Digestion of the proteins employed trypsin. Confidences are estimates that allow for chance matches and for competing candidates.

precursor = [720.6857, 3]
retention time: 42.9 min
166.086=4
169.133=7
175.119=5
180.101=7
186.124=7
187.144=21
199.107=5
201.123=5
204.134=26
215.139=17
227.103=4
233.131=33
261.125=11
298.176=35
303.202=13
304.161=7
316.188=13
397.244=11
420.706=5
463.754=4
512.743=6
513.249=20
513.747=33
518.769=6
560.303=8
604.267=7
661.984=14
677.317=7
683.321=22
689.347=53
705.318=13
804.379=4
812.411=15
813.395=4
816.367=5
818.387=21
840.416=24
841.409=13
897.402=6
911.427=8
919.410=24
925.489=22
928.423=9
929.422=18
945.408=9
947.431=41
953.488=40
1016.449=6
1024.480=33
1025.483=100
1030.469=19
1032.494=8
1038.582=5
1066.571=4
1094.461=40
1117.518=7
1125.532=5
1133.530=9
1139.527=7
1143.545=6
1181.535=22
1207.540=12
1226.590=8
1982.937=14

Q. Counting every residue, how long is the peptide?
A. Number of residues: 19.

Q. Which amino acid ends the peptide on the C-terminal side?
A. Residue: lysine (K).

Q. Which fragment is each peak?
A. 186.124 is y2-H2O | 204.134 is y2 | 303.202 is y3 | 420.706 is b8++ | 560.303 is y5 | 689.347 is y6 | 812.411 is a8 | 818.387 is y7 | 840.416 is b8 | 929.422 is b16++ | 947.431 is y8 | 953.488 is b9 | 1030.469 is y9-CH4SO | 1038.582 is a10 | 1066.571 is b10 | 1094.461 is y9 | 1143.545 is y10-CH4SO | 1207.540 is y10

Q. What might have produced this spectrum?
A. IPEGKEEGIIM[Oxidation]EEEQEVGK (firm)
Probable co-eluting peptide: SSKDTPDPSITIDVTANDER (3+, m/z 721.01): 175.119 is y1 | 304.161 is y2 | 604.267 is y5 | 705.318 is y6 | 804.379 is y7 | 919.410 is y8 | 1032.494 is y9